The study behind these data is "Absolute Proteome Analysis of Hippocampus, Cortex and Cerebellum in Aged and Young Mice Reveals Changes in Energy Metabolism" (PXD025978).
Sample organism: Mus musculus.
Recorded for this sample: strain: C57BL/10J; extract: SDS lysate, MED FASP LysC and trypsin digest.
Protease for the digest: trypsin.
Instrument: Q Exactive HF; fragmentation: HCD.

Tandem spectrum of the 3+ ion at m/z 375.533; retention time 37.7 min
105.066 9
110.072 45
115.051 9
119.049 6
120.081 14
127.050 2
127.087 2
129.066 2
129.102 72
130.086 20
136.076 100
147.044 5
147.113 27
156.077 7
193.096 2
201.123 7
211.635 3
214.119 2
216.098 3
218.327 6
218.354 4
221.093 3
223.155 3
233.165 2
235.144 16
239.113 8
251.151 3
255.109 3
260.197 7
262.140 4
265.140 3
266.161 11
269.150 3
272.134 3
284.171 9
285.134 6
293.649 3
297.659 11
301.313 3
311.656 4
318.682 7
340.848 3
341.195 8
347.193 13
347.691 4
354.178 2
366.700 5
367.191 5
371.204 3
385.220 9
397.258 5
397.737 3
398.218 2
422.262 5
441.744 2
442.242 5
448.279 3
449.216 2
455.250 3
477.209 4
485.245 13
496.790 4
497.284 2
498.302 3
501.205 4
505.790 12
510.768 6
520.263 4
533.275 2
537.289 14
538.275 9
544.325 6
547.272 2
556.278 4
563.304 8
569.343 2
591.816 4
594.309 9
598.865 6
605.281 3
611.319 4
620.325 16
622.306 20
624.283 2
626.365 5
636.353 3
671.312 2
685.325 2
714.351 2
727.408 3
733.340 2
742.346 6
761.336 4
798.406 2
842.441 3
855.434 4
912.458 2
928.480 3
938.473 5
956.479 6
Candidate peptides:
1. SQDLHFHLK (0.99)
Molecular formula: C51H77N15O14
Monoisotopic mass: 1123.5774 Da
Species: Mus musculus
Neutral mass: 1123.577 Da
Annotated peaks: 147.11 (y1) | 260.20 (y2) | 397.26 (y3) | 544.33 (y4) | 341.20 (y5++) | 397.74 (y6++) | 455.25 (y7++) | 216.10 (b2) | 129.10 (y1-H2O) | 130.09 (y1-NH3) | 510.77 (y8-NH3++) | 110.07 (immonium H) | 120.08 (immonium F)
Another precursor seems to contribute: VYGGDDRIGALTHK, 4+, precursor 376.20. Ions: 284.17 (y2) | 385.22 (y3) | 498.30 (y4) | 569.34 (y5) | 626.37 (y6)